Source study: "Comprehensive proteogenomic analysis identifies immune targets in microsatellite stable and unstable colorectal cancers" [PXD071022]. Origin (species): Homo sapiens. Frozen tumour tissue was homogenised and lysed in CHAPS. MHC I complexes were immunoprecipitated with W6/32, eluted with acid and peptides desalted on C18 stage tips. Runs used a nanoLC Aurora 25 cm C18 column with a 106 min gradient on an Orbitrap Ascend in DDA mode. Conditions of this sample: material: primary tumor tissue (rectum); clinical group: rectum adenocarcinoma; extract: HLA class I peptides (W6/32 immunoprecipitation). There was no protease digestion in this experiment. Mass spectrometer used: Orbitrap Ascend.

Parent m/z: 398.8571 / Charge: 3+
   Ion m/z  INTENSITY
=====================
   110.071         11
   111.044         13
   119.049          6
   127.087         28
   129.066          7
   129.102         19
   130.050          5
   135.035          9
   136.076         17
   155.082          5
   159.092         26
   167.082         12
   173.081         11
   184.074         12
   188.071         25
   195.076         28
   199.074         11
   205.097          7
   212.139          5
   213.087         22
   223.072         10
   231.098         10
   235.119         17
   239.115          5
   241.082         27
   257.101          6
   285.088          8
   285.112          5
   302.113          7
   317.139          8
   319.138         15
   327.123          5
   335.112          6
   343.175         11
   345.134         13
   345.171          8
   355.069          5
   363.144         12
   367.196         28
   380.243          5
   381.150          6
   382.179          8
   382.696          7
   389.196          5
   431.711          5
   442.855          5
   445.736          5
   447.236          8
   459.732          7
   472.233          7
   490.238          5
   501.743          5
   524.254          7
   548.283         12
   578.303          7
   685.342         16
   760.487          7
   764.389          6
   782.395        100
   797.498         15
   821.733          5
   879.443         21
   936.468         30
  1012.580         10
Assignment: EEGPPHTKNW
How sure: 0.99
Mods: none
Elemental formula: C53H75N15O17
Calculated monoisotopic mass: 1193.5465 Da
Cleavages seen: 8 of 9
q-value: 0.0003
Residues the ladder does not order: none
Peak assignments: 782.395 [y6]; 936.468 [y8]; 127.087 [GP-CO internal]; 241.082 [b2-H2O]; 159.092 [Imm-W]; 879.443 [y7]; 235.119 [PH internal]; 685.342 [y5]; 319.138 [y2]; 548.283 [y4]; 343.175 [y5²⁺]; 110.071 [Imm-H]; 231.098 [a2]; 447.236 [y3]; 382.696 [y6-H2O²⁺]; 302.113 [y2-NH3]; 459.732 [y8-H2O²⁺]; 578.303 [PHTKN internal]; 524.254 [y9-H2O²⁺]; 205.097 [y1]; 764.389 [y6-H2O]; 155.082 [GP internal]; 239.115 [HT internal]; 389.196 [GPPH internal]; 431.711 [y7-NH3²⁺]